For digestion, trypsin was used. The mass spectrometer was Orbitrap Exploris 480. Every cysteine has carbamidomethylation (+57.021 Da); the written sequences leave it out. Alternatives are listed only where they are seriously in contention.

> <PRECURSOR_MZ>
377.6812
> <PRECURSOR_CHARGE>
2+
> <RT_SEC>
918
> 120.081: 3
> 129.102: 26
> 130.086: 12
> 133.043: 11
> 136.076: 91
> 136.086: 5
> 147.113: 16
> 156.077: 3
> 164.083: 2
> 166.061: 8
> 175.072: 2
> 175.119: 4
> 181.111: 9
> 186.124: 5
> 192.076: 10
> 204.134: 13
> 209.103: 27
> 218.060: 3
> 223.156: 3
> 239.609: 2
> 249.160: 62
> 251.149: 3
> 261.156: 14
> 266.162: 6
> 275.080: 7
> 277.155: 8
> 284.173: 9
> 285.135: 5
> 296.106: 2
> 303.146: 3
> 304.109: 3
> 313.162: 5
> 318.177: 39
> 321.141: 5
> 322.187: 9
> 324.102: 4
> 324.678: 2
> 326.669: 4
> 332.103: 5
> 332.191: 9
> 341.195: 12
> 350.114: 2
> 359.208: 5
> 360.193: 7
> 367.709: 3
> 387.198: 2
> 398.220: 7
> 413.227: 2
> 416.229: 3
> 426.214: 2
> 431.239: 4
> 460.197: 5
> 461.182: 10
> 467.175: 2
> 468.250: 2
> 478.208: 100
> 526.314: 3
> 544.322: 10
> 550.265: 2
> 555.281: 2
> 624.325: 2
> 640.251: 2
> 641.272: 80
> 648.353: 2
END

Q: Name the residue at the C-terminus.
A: Lysine, K.

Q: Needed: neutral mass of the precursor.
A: The value is 753.348 Da, the product of (m/z − 1.00728) and 2.

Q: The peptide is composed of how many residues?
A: Peptide length = 7 residues.

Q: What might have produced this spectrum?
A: LYCGGGK
ID confidence: 0.99
Next best: -

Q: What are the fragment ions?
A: y1-18 = 129.102; y1-17 = 130.086; Imm-C(cam) = 133.043; Imm-Y = 136.076; y1 = 147.113; y2-18 = 186.124; y2 = 204.134; CG internal = 218.060; y5^2+ = 239.609; a2 = 249.160; y3 = 261.156; CGG internal = 275.080; b2 = 277.155; YC-28 internal = 296.106; y4 = 318.177; y6^2+ = 321.141; YC internal = 324.102; CGGG internal = 332.103; y5-17 = 461.182; y5 = 478.208; y6 = 641.272

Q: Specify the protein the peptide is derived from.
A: Cholesteryl ester transfer protein (cetp, A0A8P4K1R6), residues 181 to 187.

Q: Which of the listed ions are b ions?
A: b2.

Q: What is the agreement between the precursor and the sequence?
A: m/z calculated: 377.6813. Resulting error: -0.1 ppm.